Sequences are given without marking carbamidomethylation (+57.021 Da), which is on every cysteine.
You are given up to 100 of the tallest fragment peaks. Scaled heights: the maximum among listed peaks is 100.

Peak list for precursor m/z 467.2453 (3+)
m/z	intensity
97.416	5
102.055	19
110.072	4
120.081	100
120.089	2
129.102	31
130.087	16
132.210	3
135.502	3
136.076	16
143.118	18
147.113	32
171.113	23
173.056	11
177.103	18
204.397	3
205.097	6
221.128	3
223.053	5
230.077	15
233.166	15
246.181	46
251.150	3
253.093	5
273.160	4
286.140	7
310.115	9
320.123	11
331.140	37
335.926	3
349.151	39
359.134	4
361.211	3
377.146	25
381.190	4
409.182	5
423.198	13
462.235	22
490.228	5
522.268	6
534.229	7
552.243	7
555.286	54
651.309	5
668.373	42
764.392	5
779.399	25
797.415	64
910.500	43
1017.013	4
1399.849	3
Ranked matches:
1. LGDGFIELGHDVK, probability 99%
Modified residues: none; Molecular formula: C63H98N16O20; Explained intensity: 78%; Protein match: Putative NADP oxidoreductase, coenzyme F420-dependent (NVIE_021170, A0A060HIJ6); Taxon: Nitrososphaera viennensis
Annotation: 147.113 [y1] | 246.181 [y2] | 361.211 [y3] | 555.286 [y5] | 668.373 [y6] | 797.415 [y7] | 910.500 [y8] | 171.113 [b2] | 286.140 [b3] | 490.228 [b5] | 129.102 [y1-H2O] | 130.087 [y1-NH3] | 779.399 [y7-H2O] | 143.118 [a2] | 462.235 [a5] | 173.056 [internal GD] | 177.103 [internal GF-CO] | 205.097 [internal GF] | 230.077 [internal GDG] | 253.093 [internal HD] | 310.115 [internal GHD] | 320.123 [internal DGF] | 377.146 [internal GDGF] | 409.182 [internal GHDV] | 423.198 [internal LGHD] | 102.055 [immonium E] | 110.072 [immonium H] | 120.081 [immonium F]

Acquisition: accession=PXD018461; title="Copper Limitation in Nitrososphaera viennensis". Derived from Nitrososphaera viennensis EN76. For digestion, trypsin was used. The peptides were measured on Q Exactive Plus. Where isotope peaks gave a fragment's charge, it was converted to its singly charged m/z.